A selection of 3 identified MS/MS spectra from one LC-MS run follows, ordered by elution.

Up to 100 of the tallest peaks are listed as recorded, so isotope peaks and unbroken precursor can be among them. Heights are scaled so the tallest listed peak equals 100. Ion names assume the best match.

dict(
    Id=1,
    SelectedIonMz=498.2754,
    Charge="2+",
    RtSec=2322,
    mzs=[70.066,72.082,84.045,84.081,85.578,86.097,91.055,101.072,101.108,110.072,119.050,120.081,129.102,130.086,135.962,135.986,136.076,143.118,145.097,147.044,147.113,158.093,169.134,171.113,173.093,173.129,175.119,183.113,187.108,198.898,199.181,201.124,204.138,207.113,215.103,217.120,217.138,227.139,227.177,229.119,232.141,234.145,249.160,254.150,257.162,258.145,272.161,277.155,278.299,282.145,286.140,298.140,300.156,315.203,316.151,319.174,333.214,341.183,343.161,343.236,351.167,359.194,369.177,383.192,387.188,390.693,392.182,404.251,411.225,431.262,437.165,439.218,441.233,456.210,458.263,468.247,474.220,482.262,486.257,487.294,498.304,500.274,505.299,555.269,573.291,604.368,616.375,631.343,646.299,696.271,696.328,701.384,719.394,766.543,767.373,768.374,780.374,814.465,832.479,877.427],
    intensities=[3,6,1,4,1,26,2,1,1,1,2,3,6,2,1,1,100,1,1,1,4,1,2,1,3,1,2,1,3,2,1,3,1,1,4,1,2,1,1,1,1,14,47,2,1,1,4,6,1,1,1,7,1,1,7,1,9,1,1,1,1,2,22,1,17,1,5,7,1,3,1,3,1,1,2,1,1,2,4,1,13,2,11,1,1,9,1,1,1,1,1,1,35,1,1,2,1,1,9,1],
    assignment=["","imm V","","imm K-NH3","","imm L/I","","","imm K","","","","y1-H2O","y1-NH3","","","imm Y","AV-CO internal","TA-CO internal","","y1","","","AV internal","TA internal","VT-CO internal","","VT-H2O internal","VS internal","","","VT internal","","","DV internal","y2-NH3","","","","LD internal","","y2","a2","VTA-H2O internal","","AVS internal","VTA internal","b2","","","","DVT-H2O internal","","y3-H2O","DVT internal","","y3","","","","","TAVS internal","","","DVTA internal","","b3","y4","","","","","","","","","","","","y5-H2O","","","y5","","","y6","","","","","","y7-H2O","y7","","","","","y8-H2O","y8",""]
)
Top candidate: YLDVTAVSK [99%]

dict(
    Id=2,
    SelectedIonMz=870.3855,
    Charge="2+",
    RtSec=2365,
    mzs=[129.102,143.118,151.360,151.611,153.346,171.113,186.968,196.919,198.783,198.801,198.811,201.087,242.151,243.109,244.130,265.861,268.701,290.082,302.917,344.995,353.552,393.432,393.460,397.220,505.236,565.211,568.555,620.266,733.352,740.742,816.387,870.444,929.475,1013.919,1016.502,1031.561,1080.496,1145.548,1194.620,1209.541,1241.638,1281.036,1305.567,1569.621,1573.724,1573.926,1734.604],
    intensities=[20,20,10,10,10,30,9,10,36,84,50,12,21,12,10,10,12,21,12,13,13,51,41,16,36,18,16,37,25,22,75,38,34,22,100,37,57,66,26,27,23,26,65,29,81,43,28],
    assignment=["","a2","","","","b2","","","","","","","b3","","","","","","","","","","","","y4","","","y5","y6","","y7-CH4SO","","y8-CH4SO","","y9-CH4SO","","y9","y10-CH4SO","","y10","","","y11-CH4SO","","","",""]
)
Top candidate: AVAEC[Carbamidomethyl]ESLM[Oxidation]LDNESR [99%]

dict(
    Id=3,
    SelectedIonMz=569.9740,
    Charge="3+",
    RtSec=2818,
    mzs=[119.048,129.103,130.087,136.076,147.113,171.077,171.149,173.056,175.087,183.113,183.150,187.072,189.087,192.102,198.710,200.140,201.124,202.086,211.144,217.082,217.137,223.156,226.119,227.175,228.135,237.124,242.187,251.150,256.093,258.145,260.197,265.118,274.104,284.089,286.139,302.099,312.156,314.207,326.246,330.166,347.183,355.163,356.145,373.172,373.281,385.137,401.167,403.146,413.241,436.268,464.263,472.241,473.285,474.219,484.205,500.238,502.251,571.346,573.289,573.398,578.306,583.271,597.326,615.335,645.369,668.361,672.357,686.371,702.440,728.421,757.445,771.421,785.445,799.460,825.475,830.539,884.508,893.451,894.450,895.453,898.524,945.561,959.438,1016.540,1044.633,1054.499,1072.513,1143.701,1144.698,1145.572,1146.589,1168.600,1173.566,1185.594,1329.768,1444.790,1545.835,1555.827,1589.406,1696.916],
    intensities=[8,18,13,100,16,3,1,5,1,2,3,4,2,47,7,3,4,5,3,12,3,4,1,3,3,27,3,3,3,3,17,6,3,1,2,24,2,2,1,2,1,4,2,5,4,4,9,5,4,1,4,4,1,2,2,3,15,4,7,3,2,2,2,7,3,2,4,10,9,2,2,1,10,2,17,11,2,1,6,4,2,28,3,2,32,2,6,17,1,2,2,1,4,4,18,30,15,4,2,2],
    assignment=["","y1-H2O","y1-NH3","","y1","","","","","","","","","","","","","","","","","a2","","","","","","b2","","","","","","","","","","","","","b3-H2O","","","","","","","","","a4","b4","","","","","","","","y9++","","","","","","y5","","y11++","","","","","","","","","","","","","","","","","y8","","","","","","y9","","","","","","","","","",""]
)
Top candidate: HLNVVEEEIDRLNK [90%]
Likely also present: YTDGEVVDKESLILK/3 at m/z 570.31, with 260.197 y2 | 265.118 b2 | 373.281 y3 | 573.398 y5 | 702.440 y6 | 830.539 y7 | 945.561 y8 | 1044.633 y9 | 1143.701 y10 | 1329.768 y12 | 1444.790 y13 | 1545.835 y14

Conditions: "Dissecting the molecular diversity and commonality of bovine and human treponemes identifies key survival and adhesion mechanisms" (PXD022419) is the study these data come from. Recorded for this sample: organism: Treponema phagedenis; material: cell pellet. The peptides result from digestion with trypsin. The mass spectrometer used for acquisition was Q Exactive.